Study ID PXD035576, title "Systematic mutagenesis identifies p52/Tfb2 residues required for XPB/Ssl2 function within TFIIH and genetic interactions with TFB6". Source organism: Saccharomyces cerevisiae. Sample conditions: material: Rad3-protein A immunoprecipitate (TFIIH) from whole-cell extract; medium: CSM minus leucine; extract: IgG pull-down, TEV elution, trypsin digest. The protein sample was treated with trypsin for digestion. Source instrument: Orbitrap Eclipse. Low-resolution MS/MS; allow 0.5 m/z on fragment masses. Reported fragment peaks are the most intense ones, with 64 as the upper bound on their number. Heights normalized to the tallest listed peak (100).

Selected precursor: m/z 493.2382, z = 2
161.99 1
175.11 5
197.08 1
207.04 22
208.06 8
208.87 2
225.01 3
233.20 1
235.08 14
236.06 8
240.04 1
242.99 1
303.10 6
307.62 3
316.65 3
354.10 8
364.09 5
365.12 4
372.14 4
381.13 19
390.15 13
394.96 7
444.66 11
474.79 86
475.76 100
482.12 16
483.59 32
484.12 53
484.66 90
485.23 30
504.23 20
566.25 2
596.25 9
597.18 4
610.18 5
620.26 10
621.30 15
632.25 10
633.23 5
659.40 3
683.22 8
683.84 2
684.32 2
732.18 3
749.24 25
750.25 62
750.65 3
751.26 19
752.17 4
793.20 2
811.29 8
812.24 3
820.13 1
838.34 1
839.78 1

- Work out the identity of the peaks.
  y1 +R (175.11); y2 +Q (303.10); y3 +S (390.15); y4 +N (504.23); y5 +Q (632.25); y5²⁺ (316.65); y6²⁺ +E (381.13); b2 +(pyro)-QI (225.01); b3 +E (354.10); b4 +Q (482.12); b5 +N (596.25); b6 +S (683.22); b7 +Q (811.29); y5-H2O²⁺ (307.62); b2-H2O (207.04); b7-H2O (793.20); a2 (197.08); precursor-H2O²⁺ (484.66); b5 iso1 (597.18); y5 iso1 (633.23); b7 iso1 (812.24)

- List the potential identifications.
  (pyro)-QIEQNSQR
How sure: almost certain

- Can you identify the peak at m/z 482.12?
  m/z 482.12 is identified as b4, representing the first 4 residues (QIEQ), charge 1+.

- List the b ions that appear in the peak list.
  b2, b3, b4, b5, b6 and b7.

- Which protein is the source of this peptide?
  General transcription and DNA repair factor IIH subunit TFB4 (TFB4, Q12004), residues 139 to 146.